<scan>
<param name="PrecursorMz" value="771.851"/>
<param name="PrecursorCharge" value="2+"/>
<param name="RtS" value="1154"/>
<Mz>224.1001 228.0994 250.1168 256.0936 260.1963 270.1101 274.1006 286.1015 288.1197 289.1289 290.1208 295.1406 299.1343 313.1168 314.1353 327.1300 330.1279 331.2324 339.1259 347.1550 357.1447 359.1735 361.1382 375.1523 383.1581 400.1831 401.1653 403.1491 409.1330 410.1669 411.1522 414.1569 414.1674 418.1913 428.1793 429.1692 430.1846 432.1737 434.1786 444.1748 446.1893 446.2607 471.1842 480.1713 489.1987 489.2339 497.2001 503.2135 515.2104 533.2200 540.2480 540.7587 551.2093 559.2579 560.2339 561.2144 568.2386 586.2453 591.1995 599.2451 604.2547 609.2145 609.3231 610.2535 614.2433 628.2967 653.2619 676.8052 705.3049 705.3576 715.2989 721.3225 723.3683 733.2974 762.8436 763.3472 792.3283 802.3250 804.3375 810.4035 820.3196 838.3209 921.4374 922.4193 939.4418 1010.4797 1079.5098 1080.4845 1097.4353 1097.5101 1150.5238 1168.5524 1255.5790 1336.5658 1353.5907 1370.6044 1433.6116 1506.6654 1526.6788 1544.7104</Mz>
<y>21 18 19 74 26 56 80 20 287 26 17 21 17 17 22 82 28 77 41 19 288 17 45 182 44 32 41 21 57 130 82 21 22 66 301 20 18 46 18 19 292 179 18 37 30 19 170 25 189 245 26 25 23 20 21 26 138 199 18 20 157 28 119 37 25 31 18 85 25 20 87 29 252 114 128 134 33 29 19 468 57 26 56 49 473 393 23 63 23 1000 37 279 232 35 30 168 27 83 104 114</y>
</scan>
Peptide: TADSASAESNYDALK
Reliability: 99%
Calculated monoisotopic mass: 1541.6845 Da
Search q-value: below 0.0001
Protein match: Chaperone protein ClpB (clpB, Q57B27)
Organism: Brucella abortus
Neutral mass: 1541.687 Da
Stretches of unproven order: L14-K15
Identified fragments: 256.0936 = internal ADS-H2O | 260.1963 = y(2) | 270.1101 = b(3)-H2O | 274.1006 = internal ADS | 288.1197 = b(3) | 331.2324 = y(3) | 347.1550 = a(4) | 357.1447 = b(4)-H2O | 361.1382 = internal DSAS | 375.1523 = b(4) | 418.1913 = a(5) | 428.1793 = b(5)-H2O | 446.1893 = b(5) | 446.2607 = y(4) | 480.1713 = internal SNYD | 515.2104 = b(6)-H2O | 533.2200 = b(6) | 540.2480 = y(10)-H2O(2+) | 586.2453 = b(7)-H2O | 604.2547 = b(7) | 609.3231 = y(5) | 628.2967 = y(12)(2+) | 676.8052 = y(13)-H2O(2+) | 705.3049 = a(8) | 705.3576 = y(6)-H2O | 715.2989 = b(8)-H2O | 721.3225 = y(14)(2+) | 723.3683 = y(6) | 733.2974 = b(8) | 762.8436 = precursor-H2O(2+) | 763.3472 = precursor-NH3(2+) | 802.3250 = b(9)-H2O | 810.4035 = y(7) | 820.3196 = b(9) | 921.4374 = y(8)-H2O | 922.4193 = y(8)-NH3 | 939.4418 = y(8) | 1010.4797 = y(9) | 1079.5098 = y(10)-H2O | 1080.4845 = y(10)-NH3 | 1097.4353 = b(11) | 1097.5101 = y(10) | 1150.5238 = y(11)-H2O | 1168.5524 = y(11) | 1255.5790 = y(12) | 1353.5907 = y(13)-NH3 | 1370.6044 = y(13)

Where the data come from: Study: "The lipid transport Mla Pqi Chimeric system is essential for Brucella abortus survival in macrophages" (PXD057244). Sample from Brucella abortus. The sample: material: cell lysate; extract: Strep-tag affinity pull-down of MpcA (MagStrep XT beads). For digestion, trypsin was used. Spectra from timsTOF Pro.